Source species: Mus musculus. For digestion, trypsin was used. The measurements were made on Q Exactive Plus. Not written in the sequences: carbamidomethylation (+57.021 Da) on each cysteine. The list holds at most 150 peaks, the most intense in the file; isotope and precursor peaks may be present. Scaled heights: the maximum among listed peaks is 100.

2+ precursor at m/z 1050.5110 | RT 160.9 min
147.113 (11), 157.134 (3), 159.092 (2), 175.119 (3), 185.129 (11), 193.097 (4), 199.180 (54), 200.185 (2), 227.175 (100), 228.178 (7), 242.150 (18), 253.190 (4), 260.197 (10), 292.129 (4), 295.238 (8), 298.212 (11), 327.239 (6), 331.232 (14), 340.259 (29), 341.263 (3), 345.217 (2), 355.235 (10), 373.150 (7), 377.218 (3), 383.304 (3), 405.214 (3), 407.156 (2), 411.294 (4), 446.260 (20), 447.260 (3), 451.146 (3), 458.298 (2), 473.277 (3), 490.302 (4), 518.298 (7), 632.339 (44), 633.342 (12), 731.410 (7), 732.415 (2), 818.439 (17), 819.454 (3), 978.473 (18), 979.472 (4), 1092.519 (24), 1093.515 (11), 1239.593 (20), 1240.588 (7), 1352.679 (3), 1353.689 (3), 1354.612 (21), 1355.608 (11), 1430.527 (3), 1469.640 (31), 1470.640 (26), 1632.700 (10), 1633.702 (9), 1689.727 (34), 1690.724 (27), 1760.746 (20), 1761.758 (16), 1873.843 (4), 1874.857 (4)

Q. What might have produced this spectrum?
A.
- LLLAGYDDFNCSVWDALK, probability 0.99

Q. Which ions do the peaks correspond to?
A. [(147.11, "y1"), (260.20, "y2"), (331.23, "y3"), (446.26, "y4"), (632.34, "y5"), (731.41, "y6"), (818.44, "y7"), (978.47, "y8"), (1092.52, "y9"), (1239.59, "y10"), (1354.61, "y11"), (1469.64, "y12"), (1632.70, "y13"), (1689.73, "y14"), (1760.75, "y15"), (1873.84, "y16"), (227.18, "b2"), (340.26, "b3"), (411.29, "b4"), (199.18, "a2"), (383.30, "a4"), (157.13, "int(LA-CO)"), (185.13, "int(LA)"), (242.15, "int(LAG)"), (292.13, "int(AGY)"), (298.21, "int(LLA)"), (355.24, "int(LLAG)"), (373.15, "int(WDA)"), (405.21, "int(LAGY)"), (407.16, "int(AGYD)"), (451.15, "int(GYDD)"), (159.09, "immonium W"), (200.19, "a2 iso1"), (228.18, "b2 iso1"), (341.26, "b3 iso1"), (447.26, "y4 iso1"), (633.34, "y5 iso1"), (732.42, "y6 iso1"), (979.47, "y8 iso1"), (1093.52, "y9 iso1"), (1240.59, "y10 iso1"), (1355.61, "y11 iso1"), (1470.64, "y12 iso1"), (1633.70, "y13 iso1"), (1690.72, "y14 iso1"), (1761.76, "y15 iso1"), (1874.86, "y16 iso1")]

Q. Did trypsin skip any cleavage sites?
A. No missed sites.

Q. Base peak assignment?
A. For m/z 227.175, the assignment is b2: the first 2 residues (LL), charge 1+.